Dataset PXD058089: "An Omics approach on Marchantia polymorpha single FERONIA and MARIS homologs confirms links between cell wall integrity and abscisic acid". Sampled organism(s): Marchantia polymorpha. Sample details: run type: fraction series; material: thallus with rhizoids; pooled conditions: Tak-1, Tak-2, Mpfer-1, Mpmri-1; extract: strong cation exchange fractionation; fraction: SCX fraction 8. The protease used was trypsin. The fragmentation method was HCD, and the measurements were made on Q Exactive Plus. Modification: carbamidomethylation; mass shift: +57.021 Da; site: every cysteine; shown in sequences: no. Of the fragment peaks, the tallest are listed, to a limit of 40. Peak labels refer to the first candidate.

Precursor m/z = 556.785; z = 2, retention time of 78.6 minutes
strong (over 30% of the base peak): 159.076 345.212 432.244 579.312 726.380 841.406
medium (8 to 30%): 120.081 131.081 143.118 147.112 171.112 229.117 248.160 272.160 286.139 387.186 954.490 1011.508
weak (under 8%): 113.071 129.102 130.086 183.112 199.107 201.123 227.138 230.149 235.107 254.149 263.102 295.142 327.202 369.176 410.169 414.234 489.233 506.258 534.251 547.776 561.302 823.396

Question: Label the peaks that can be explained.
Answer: 120.081 = immonium F; 129.102 = y1-H2O+; 130.086 = y1-NH3+; 131.081 = a2+; 143.118 = int(GL-CO); 147.112 = y1+; 159.076 = b2+; 171.112 = int(GL); 199.107 = int(PT); 201.123 = int(LD-CO); 229.117 = int(LD); 230.149 = y2-H2O+; 235.107 = int(FS); 248.160 = y2+; 254.149 = b3-H2O+; 263.102 = int(DF); 272.160 = b3+; 286.139 = int(GLD); 295.142 = int(FF); 327.202 = y3-H2O+; 345.212 = y3+; 369.176 = b4-H2O+; 387.186 = b4+; 410.169 = int(DFF); 414.234 = y4-H2O+; 432.244 = y4+; 506.258 = y9++; 534.251 = b5+; 547.776 = precursor-H2O++; 561.302 = y5-H2O+; 579.312 = y5+; 726.380 = y6+; 823.396 = y7-H2O+; 841.406 = y7+; 954.490 = y8+; 1011.508 = y9+

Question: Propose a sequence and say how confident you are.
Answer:
1. TGLDFFSPTK: 99%